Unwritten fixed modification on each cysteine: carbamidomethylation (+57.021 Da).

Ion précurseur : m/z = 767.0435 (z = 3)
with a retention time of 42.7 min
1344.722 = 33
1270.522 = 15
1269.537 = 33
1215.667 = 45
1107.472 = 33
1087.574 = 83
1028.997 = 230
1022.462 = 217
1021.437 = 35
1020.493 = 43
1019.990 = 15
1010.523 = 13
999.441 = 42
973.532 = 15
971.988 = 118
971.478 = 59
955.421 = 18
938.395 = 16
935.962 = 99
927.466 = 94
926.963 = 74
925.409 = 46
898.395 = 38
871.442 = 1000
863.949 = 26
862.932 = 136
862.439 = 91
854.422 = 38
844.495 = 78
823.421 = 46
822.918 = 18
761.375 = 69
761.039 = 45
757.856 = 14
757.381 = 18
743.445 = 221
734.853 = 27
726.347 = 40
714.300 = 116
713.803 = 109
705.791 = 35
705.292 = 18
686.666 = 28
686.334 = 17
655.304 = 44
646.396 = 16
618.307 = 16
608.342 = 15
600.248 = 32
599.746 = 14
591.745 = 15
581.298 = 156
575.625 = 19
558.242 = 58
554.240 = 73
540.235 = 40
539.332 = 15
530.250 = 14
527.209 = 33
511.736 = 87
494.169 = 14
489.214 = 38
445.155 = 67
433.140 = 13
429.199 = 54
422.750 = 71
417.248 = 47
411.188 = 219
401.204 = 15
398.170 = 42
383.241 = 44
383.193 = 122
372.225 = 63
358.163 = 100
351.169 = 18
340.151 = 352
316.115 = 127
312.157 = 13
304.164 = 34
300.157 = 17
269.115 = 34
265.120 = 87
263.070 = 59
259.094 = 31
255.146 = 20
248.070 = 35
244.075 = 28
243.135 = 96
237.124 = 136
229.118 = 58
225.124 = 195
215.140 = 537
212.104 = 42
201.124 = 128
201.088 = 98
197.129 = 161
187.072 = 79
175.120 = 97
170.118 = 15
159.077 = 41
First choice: ELDAEPNGEEKNETPTKLER (confidence 0.99)
Formula: C95H155N27O39 | Backbone bonds with an ion: 15 of 19 | Organism: Nematostella vectensis | Measured neutral mass: 2298.109 Da | Order not shown by the fragments: E1-L2, N7-E9, T16-K17
Annotated peaks:
159.077: internal-DA-CO
175.120: y1
187.072: internal-DA
201.088: internal-AE
201.124: internal-LD-CO
212.104: internal-PN
215.140: a2
225.124: b2-H2O
229.118: internal-LD
243.135: b2
259.094: internal-EE
300.157: internal-LDA
304.164: y2
316.115: internal-DAE
340.151: b3-H2O
358.163: b3
372.225: y6 2+
398.170: internal-EPNG
401.204: a4
411.188: b4-H2O
417.248: y3
422.750: y7 2+
429.199: b4
527.209: internal-PNGEE
530.250: a5
540.235: b5-H2O
558.242: b5
608.342: y10 2+
646.396: y5
655.304: b6
686.334: y18 3+
686.666: y18 3+ isotope
743.445: y6
757.381: y13-NH3 2+
761.039: parent-H2O 3+
761.375: parent-NH3 3+
822.918: y14 2+
844.495: y7
862.439: y15-H2O 2+
862.932: y15-NH3 2+
871.442: y15 2+
926.963: y16-H2O 2+
927.466: y16-H2O 2+ isotope
935.962: y16 2+
971.478: y17 2+
971.988: y17 2+ isotope
973.532: y8
1019.990: y18-H2O 2+
1020.493: y18-NH3 2+
1028.997: y18 2+
1087.574: y9
1215.667: y10
1344.722: y11

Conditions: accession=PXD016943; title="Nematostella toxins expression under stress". Sampled organism(s): Nematostella vectensis. The sample: material: whole polyps (3 females pooled); strain: North Carolina population; treatment: control (20 °C, normal conditions). Enzyme: trypsin. Acquisition: HCD on Q Exactive.